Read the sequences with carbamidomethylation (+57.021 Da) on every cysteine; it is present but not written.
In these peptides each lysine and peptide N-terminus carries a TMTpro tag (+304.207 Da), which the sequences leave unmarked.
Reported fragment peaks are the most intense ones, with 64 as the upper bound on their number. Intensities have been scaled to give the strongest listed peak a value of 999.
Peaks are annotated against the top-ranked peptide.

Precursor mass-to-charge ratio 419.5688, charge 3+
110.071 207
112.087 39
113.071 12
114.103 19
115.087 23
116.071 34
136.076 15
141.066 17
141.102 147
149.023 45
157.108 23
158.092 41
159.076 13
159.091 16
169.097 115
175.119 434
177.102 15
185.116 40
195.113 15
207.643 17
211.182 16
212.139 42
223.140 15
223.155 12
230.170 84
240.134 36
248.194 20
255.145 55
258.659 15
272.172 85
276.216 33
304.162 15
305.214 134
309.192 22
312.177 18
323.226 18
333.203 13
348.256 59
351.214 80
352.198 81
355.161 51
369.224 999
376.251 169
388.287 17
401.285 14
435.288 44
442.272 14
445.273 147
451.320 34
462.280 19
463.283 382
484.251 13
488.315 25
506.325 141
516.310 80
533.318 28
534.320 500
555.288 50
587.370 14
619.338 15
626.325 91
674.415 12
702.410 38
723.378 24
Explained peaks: 175.119 y(1) +R, 272.172 y(2) +P, 369.224 y(3) +P, 185.116 y(3) 2+, 484.251 y(4) +D, 555.288 y(5) +A, 626.325 y(6) +A, 723.378 y(7) +P, 376.251 b(1) +A, 463.283 b(2) +S, 534.320 b(3) +A, 702.410 b(5) +PA, 157.108 y(1)-H2O, 158.092 y(1)-NH3, 255.145 y(2)-NH3, 351.214 y(3)-H2O, 352.198 y(3)-NH3, 445.273 b(2)-H2O, 516.310 b(3)-H2O, 348.256 a(1), 435.288 a(2), 506.325 a(3), 674.415 a(5), 141.066 int SA-H2O, 141.102 int AP-CO, 159.076 int SA, 169.097 int AP, 195.113 int PP, 240.134 int APA, 355.161 int PAAD, 112.087 immonium R-NH3, 305.214 tag ion
Putative peptide: ASAPAADPPR
Posterior probability: 99%
Theoretical neutral mass: 1255.6845 Da | Explained intensity: 82% | Bonds covered: 9 of 9 | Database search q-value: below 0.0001 | Source protein: PDZ and LIM domain protein 7 (PDLIM7, Q9NR12) | Position in protein: 94-103 | Taxon: Homo sapiens | Measured neutral mass: 1255.685 Da

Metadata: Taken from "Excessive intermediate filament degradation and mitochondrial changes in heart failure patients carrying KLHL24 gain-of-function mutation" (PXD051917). Taxonomy: Homo sapiens. The study asks how a gain-of-function mutation in the ubiquitin ligase adaptor KLHL24 causes heart failure. It compares patient-derived induced pluripotent stem cell cardiomyocytes carrying the mutation with gene-repaired isogenic controls by TMT proteomics, and patient left ventricle tissue with control tissue by label-free proteomics. Enzymatic digestion was performed using trypsin. How were the spectra acquired? On Orbitrap Exploris 480, using HCD.